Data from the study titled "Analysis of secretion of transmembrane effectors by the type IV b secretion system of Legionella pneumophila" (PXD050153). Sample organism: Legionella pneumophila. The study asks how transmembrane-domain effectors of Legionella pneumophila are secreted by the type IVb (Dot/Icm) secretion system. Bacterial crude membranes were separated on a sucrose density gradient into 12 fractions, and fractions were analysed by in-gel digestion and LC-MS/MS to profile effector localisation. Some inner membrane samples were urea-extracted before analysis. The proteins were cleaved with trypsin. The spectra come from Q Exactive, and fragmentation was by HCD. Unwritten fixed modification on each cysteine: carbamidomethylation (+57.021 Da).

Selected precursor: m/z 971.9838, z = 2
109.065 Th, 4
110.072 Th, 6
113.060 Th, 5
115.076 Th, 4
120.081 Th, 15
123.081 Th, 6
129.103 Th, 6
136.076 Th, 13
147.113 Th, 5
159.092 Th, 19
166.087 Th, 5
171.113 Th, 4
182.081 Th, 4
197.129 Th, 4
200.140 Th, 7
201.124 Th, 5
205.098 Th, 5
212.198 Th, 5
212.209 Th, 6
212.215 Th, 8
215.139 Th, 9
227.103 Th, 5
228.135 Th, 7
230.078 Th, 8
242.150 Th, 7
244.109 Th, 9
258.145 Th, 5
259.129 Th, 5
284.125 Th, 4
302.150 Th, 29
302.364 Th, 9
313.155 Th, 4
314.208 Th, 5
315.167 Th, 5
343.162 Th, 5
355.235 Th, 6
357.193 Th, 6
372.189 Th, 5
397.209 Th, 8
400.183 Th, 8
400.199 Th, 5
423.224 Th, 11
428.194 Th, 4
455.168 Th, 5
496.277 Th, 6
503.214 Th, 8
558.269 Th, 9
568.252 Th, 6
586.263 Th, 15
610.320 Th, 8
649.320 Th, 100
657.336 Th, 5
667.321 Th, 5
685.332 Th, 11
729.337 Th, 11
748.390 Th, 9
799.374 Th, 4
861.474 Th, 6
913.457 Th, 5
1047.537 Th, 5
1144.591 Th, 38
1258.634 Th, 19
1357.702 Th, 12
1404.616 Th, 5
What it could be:
1. GGDLGWVNPGELVPEFEK, secure, 99%
Theoretical neutral mass: 1941.9472 Da
Explained intensity: 67%
Bonds covered: 12 of 17
Protein match: Chaperone SurA (surA, Q5ZYR3)
Taxon: Legionella pneumophila
Observed mass: 1941.953 Da
Residues whose order the peaks leave open: G1-D3, G10-E11, P14-E15, F16-E17
Peak labels:
109.065 Th, 4 (?)
110.072 Th, 6 (?)
113.060 Th, 5 (?)
115.076 Th, 4 (?)
120.081 Th, 15 (imm(F))
123.081 Th, 6 (?)
129.103 Th, 6 (y1-H2O)
136.076 Th, 13 (?)
147.113 Th, 5 (y1)
159.092 Th, 19 (imm(W))
166.087 Th, 5 (?)
171.113 Th, 4 (LG internal)
182.081 Th, 4 (?)
197.129 Th, 4 (VP internal)
200.140 Th, 7 (?)
201.124 Th, 5 (?)
205.098 Th, 5 (?)
212.198 Th, 5 (?)
212.209 Th, 6 (?)
212.215 Th, 8 (?)
215.139 Th, 9 (?)
227.103 Th, 5 (PE internal)
228.135 Th, 7 (?)
230.078 Th, 8 (b3)
242.150 Th, 7 (?)
244.109 Th, 9 (GW internal)
258.145 Th, 5 (y2-H2O)
259.129 Th, 5 (y2-NH3)
284.125 Th, 4 (PGE internal)
302.150 Th, 29 (?)
302.364 Th, 9 (?)
313.155 Th, 4 (?)
314.208 Th, 5 (?)
315.167 Th, 5 (a4)
343.162 Th, 5 (b4)
355.235 Th, 6 (?)
357.193 Th, 6 (LGW internal)
372.189 Th, 5 (a5)
397.209 Th, 8 (PGEL internal)
400.183 Th, 8 (b5)
400.199 Th, 5 (WVN internal)
423.224 Th, 11 (y3)
428.194 Th, 4 (?)
455.168 Th, 5 (?)
496.277 Th, 6 (PGELV internal)
503.214 Th, 8 (PEFE internal)
558.269 Th, 9 (a6)
568.252 Th, 6 (b6-H2O)
586.263 Th, 15 (b6)
610.320 Th, 8 (?)
649.320 Th, 100 (y5)
657.336 Th, 5 (a7)
667.321 Th, 5 (b7-H2O)
685.332 Th, 11 (b7)
729.337 Th, 11 (?)
748.390 Th, 9 (y6)
799.374 Th, 4 (b8)
861.474 Th, 6 (y7)
913.457 Th, 5 (?)
1047.537 Th, 5 (y9)
1144.591 Th, 38 (y10)
1258.634 Th, 19 (y11)
1357.702 Th, 12 (y12)
1404.616 Th, 5 (?)